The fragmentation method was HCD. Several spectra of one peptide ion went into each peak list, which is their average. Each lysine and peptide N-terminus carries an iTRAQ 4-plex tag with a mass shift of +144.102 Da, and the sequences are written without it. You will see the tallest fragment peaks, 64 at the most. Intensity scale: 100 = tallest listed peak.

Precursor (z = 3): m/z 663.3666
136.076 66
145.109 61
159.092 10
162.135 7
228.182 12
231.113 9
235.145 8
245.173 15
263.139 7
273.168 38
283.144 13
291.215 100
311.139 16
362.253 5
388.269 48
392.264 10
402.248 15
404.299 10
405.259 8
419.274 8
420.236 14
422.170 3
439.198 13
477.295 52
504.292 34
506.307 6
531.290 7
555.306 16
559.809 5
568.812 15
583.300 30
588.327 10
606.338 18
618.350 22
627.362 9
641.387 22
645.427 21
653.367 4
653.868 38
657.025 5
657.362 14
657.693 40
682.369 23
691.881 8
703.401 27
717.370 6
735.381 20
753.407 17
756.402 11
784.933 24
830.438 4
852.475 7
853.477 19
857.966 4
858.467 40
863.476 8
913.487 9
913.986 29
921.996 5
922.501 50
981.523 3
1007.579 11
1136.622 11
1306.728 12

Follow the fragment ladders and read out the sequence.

The precursor m/z of 663.3666 at charge 3+ translates to a neutral mass of 1987.078 Da.

Starting from water plus a proton (19.018), the y series reads from the C-terminus:
y1 291.215: +272.197 = K(+144.10)
y2 477.295: +186.080 = W
y3 606.338: +129.043 = E
y4 735.381: +129.043 = E
y5 1007.579: +272.198 = K(+144.10)
y6 1136.622: +129.043 = E
y8 1306.728: +170.106 = a gap that fits A + V, or G + L/I (order open)
From the last y ion to the intact peptide (MH+): 681.36 = a gap of unknown composition

b series, N-terminal residue first, counted from a proton (1.007):
b1 273.168: +272.161 = Q with the terminal +144.10
b2 420.236: +147.068 = F
b3 583.300: +163.064 = Y
b4 682.369: +99.069 = V
b5 753.407: +71.038 = A
b6 852.475: +99.068 = V
b7 981.523: +129.048 = E

The peptide in the match is QFYVAVEKEEWK, at 1987.078 Da by calculation.

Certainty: 0.99
Fragment matches:
immonium Y 136.076
whole tag 145.109
immonium W 159.092
internal YV-CO 235.145
a1+ 245.173
internal YV 263.139
b1+ 273.168
internal FY-CO 283.144
y1+ 291.215
internal FY 311.139
internal EK 402.248
b2+ 420.236
y2+ 477.295
y5++ 504.292
internal EKE 531.290
a3+ 555.306
y6-H2O++ 559.809
y6++ 568.812
b3+ 583.300
y3-H2O+ 588.327
y3+ 606.338
y7++ 618.350
b8++ 627.362
y8++ 653.868
precursor-H2O+++ 657.362
precursor-NH3+++ 657.693
b4+ 682.369
b9++ 691.881
y9++ 703.401
y4-H2O+ 717.370
y4+ 735.381
b5+ 753.407
b10++ 756.402
y10++ 784.933
b6+ 852.475
y11++ 858.467
b7+ 981.523
y5+ 1007.579
y6+ 1136.622
y8+ 1306.728